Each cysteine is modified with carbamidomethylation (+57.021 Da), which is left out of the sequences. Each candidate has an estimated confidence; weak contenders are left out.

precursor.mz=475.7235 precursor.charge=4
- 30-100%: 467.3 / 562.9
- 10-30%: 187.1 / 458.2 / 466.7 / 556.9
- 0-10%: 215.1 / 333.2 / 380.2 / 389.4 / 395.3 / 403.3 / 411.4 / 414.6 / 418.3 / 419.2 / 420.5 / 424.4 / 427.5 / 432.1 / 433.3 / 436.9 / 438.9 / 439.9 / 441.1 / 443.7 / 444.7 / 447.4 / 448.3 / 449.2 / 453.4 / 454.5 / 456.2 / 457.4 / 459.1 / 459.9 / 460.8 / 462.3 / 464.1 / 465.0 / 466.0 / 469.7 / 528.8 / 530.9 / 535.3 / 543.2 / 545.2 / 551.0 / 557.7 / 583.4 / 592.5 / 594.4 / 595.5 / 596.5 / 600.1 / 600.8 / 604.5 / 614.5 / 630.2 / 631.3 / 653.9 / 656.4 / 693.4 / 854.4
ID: TIGHGQVFTQNSSYSHH
How sure: secure
Not ruled out: none close
Modified residues: none; Elemental formula: C82H118N26O27; Monoisotopic mass: 1898.8660 Da; Precursor error: -0.6 ppm; Intensity explained: 36%; Bond coverage: 5 of 16; Peptide ends: one end was not made by the enzyme; Stretches of unproven order: T1-I2, G3-V7, F8-S12, S15-H17
Peak assignments: 562.9 [y(15)+++], 187.1 [a(2)], 462.3 [b(9)-H2O++], 604.5 [y(10)++], 630.2 [y(5)], 215.1 [b(2)], 543.2 [y(4)], 631.3 [y(5) isotope], 693.4 [b(7)], 380.2 [y(3)]

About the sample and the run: Conditions of this sample: run type: standard; material: synthetic tryptic peptide pool. The spectra come from Orbitrap Fusion ETD, and fragmentation was by CID. Low-resolution MS/MS; allow 0.5 m/z on fragment masses. Sample: chemically synthesised peptides.